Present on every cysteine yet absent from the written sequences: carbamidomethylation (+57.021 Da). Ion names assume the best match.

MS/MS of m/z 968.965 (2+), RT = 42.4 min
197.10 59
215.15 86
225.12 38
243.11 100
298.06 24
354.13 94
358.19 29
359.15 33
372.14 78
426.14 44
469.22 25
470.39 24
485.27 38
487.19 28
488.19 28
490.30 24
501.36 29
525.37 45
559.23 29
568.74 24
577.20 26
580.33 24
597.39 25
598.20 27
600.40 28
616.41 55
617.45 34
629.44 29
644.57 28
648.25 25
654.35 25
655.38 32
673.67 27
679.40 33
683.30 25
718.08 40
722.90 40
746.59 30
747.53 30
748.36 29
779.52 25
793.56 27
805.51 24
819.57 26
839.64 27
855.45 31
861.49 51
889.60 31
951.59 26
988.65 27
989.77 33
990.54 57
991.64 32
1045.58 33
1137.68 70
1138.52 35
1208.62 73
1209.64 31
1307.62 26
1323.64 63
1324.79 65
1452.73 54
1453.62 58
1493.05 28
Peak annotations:
| m/z | ion |
|---|---|
| 243.11 | b2 |
| 354.13 | b3-H2O |
| 215.15 | a2 |
| 372.14 | b3 |
| 1208.62 | y11 |
| 1137.68 | y10 |
| 1324.79 | y12 isotope |
| 1323.64 | y12 |
| 1453.62 | y13 isotope |
| 990.54 | y9 |
| 616.41 | y6 |
| 1452.73 | y13 |
| 861.49 | y8 |
| 225.12 | b2-H2O |
| 485.27 | b4 |
| 1138.52 | y10 isotope |
| 359.15 | y3 |
| 991.64 | y9 isotope |
| 1209.64 | y11 isotope |
| 559.23 | y5 |
Top candidate: EIELEDAFENMGAQ[Deamidated]LVK, probability 0.85
PTMs: deamidation on Q14
Elemental formula: C84H133N19O31S
Share of listed intensity explained: 47%
Bonds covered: 11 of 16
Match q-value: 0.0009
Precursor neutral mass: 1935.915 Da
Order taken from the database: E1-I2, N10-M11, A13-Q14, L15-K17

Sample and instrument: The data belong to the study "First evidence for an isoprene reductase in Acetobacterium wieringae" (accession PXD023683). Recorded for this sample: organism: enrichment culture (Acetobacterium wieringae and Comamonas sp.); material: cells; medium: H2/bicarbonate minimal medium; treatment: isoprene; time: 10 days. Protease used: trypsin. Mass spectrometer: Orbitrap Fusion Lumos. Fragmentation method: HCD. Fragments were measured at unit resolution, so match them within 0.5 m/z.